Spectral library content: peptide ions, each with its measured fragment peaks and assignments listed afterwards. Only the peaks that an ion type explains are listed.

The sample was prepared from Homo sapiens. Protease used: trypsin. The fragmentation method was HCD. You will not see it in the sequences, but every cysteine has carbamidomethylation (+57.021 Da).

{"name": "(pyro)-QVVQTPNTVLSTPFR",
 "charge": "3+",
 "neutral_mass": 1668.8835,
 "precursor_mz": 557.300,
 "peaks": [[120.081, 0.18, "imm F"], [161.092, 0.04, "internal ST-CO"], [175.119, 0.18, "y1"], [183.113, 0.13, "a2"], [184.108, 0.05, "internal PN-CO"], [189.087, 0.05, "internal ST"], [211.108, 0.04, "b2"], [212.104, 0.20, "internal PN"], [216.098, 0.17, "internal NT"], [228.135, 0.19, "internal VQ"], [230.114, 0.09, "internal QT"], [282.182, 0.04, "a3"], [295.141, 0.22, "internal TPN-H2O"], [310.177, 0.18, "b3"], [313.151, 0.26, "internal TPN"], [402.214, 0.13, "y3-NH3"], [414.199, 0.06, "internal TPNT"], [419.242, 0.31, "y3"], [438.232, 0.04, "b4"], [520.288, 0.13, "y4"], [521.281, 0.05, "b5-H2O"], [539.279, 0.17, "b5"], [607.320, 0.65, "y5"], [720.406, 1.00, "y6"], [819.477, 0.12, "y7"], [833.419, 0.04, "b8-H2O"], [851.442, 0.03, "b8"], [1034.577, 0.04, "y9"], [1131.613, 0.04, "y10"]]}
Posterior probability: 90%

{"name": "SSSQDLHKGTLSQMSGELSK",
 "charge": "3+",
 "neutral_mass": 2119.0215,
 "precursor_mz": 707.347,
 "peaks": [[110.072, 0.16, "imm H"], [129.103, 0.31, "y1-H2O"], [130.086, 0.17, "y1-NH3"], [147.077, 0.55, "a2"], [147.113, 0.25, "y1"], [157.061, 0.16, "b2-H2O"], [175.071, 0.51, "b2"], [216.099, 0.32, "internal SQ"], [216.134, 0.13, "y2-H2O"], [234.145, 0.51, "y2"], [244.093, 0.33, "b3-H2O"], [266.161, 0.11, "internal HK"], [274.104, 0.10, "internal SGE"], [331.123, 0.16, "internal SQD"], [347.229, 0.28, "y3"], [505.189, 0.18, "b5"], [512.249, 0.11, "b10-H2O++"], [521.254, 0.11, "b10++"], [533.294, 0.29, "y5"], [577.793, 0.12, "b11++"], [620.326, 0.83, "y6"], [649.329, 0.29, "y18+++"], [676.338, 0.13, "b13-H2O++"], [678.338, 0.15, "y19+++"], [678.674, 0.22, "y19+++ M+1"], [683.357, 0.28, "y13++"], [685.337, 0.12, "b13++"], [701.341, 0.20, "p-H2O+++"], [701.677, 0.43, "p-NH3+++"], [733.345, 0.12, "y7-H2O"], [751.366, 1.00, "y7"], [751.885, 0.38, "y14++"], [755.336, 0.18, "b7"], [808.430, 0.31, "y15++"], [856.935, 0.11, "y16-H2O++"], [857.430, 0.15, "y16-NH3++"], [862.408, 0.17, "y8-NH3"], [865.941, 0.51, "y16++"], [879.420, 0.31, "y8"], [883.433, 0.13, "b8"], [887.412, 0.13, "b17++"], [921.462, 0.15, "y17-NH3++"], [921.961, 0.25, "y17-NH3++ M+1"], [929.967, 0.12, "y17++"], [930.465, 0.21, "y17++ M+1"], [964.983, 0.15, "y18-NH3++"], [966.457, 0.87, "y9"], [973.483, 0.43, "y18++"], [1079.546, 0.18, "y10"], [1136.570, 0.10, "b11-H2O"], [1237.618, 0.34, "y12"]]}
Posterior probability: 99%

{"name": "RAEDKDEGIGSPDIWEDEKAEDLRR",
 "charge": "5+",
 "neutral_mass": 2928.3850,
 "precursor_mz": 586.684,
 "peaks": [[102.055, 0.06, "imm E"], [159.091, 0.73, "imm W"], [175.119, 0.18, "y1"], [213.087, 0.24, "internal PD"], [222.655, 0.83, "y3++"], [357.189, 0.07, "b3"], [358.171, 0.10, "b6++"], [422.691, 0.07, "b7++"], [444.258, 0.09, "y7++"], [444.307, 0.05, "y3"], [472.214, 0.16, "b4"], [482.902, 0.13, "y11+++"], [483.236, 0.14, "y11+++ M+1"], [507.747, 0.08, "b9++"], [508.777, 0.20, "y8++"], [557.268, 0.07, "b15+++"], [566.289, 0.49, "y9++"], [570.767, 0.19, "b11-H2O++"], [579.771, 0.23, "b11++"], [583.074, 0.06, "p-H2O^5"], [583.282, 0.09, "p-NH3^5"], [591.290, 0.21, "y14+++"], [600.307, 0.06, "b5"], [621.807, 0.16, "y10-H2O++"], [630.811, 0.91, "y10++"], [676.805, 0.12, "b13-H2O++"], [685.811, 1.00, "b13++"], [715.340, 0.17, "b6"], [723.851, 0.90, "y11++"], [733.349, 0.09, "b14-H2O++"], [733.849, 0.11, "b14-NH3++"], [742.352, 0.25, "b14++"], [780.398, 0.16, "y12++"], [829.363, 0.11, "b22+++"], [837.904, 0.10, "y13++"], [870.476, 0.06, "y7-NH3"], [886.431, 0.12, "y14++"], [958.459, 0.12, "y16++"], [1014.478, 0.06, "b9"]]}
Posterior probability: 99%

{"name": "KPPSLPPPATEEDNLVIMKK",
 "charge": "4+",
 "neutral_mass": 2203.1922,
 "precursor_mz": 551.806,
 "peaks": [[102.055, 0.10, "imm E"], [104.053, 0.09, "imm M"], [129.102, 1.00, "y1-H2O"], [130.086, 0.23, "y1-NH3"], [147.113, 0.39, "y1"], [275.208, 0.11, "y2"], [310.692, 0.21, "b6++"], [395.230, 0.18, "internal PPSL"], [406.247, 0.10, "y3"], [410.239, 0.06, "b4"], [519.331, 0.15, "y4"], [523.324, 0.76, "b5"], [603.347, 0.13, "b6-NH3"], [618.402, 0.09, "y5"], [620.376, 0.07, "b6"], [660.344, 0.10, "y11++"], [695.861, 0.06, "y12++"], [735.383, 0.06, "y13-H2O++"], [744.391, 0.24, "y13++"], [792.915, 0.19, "y14++"], [841.440, 0.23, "y15++"]]}
Posterior probability: 99%